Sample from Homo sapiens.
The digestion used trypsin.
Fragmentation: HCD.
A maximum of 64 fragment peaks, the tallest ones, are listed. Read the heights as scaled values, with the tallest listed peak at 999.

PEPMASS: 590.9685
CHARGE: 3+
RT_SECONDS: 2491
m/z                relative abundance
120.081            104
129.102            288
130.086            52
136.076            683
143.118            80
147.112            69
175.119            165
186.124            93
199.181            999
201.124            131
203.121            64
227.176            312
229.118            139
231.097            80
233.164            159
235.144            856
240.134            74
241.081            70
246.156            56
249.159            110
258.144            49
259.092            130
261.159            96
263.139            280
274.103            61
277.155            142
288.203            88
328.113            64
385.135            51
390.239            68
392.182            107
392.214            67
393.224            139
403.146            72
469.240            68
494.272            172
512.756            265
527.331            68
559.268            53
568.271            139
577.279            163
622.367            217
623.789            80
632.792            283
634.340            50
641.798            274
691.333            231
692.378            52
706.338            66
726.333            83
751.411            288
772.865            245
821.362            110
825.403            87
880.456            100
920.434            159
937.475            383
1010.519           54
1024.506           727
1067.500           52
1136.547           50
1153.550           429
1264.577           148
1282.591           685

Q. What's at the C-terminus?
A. Arginine [R].

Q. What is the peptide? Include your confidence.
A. IIYVEESGEEKTFAR
Reliability: 99%

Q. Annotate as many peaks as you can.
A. a2 199.181; int(YV-CO) 235.144; y9 1024.506; y11 1282.591; immonium Y 136.076; y10 1153.550; y8 937.475; b2 227.176; y6 751.411; y11-H2O++ 632.792; int(YV) 263.139; y11++ 641.798; y9++ 512.756; y13++ 772.865; y12++ 691.333; y5 622.367; y4 494.272; y1 175.119; y10++ 577.279; y11-H2O 1264.577; int(IY) 277.155; int(VE) 229.118; y10-H2O++ 568.271; y3 393.224; int(VE-CO) 201.124; int(EE) 259.092; int(IY-CO) 249.159; int(YVE) 392.182; immonium F 120.081; y7 880.456; int(EE-CO) 231.097; int(EK-H2O) 240.134; int(EESG) 403.146; int(EE-H2O) 241.081; b3 390.239; y8++ 469.240; int(ESG) 274.103; y2 246.156; int(EK) 258.144